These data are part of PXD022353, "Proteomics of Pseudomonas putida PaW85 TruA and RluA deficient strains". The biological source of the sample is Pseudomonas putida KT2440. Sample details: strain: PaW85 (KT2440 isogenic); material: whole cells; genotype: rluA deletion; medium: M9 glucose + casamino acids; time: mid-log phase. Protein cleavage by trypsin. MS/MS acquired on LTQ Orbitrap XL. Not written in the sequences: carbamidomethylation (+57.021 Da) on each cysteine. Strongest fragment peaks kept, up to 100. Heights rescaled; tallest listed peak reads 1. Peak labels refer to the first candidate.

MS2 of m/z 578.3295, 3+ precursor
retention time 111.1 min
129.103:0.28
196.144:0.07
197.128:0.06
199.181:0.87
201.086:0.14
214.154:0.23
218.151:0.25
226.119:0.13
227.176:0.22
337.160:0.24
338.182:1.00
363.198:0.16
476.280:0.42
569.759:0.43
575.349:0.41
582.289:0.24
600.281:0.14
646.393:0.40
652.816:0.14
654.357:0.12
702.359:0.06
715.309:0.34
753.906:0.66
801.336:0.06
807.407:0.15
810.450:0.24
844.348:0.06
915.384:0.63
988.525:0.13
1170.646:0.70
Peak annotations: {"199.181": "a2", "1170.646": "y11", "753.906": "y14²⁺", "476.280": "y4", "575.349": "y5", "646.393": "y6", "810.450": "y15²⁺", "337.160": "int AQH", "227.176": "b2", "363.198": "y3", "201.086": "int AE", "226.119": "int PQ", "988.525": "b9", "654.357": "y12²⁺"}
Candidate: LLAQHPQAEVAVITSR (firm)
Modified residues: none
Chemical formula: C76H129N23O23
Calculated mass: 1731.9632 Da
Error: +2.0 ppm
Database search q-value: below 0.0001
Taxon: Pseudomonas putida
Measured neutral mass: 1731.967 Da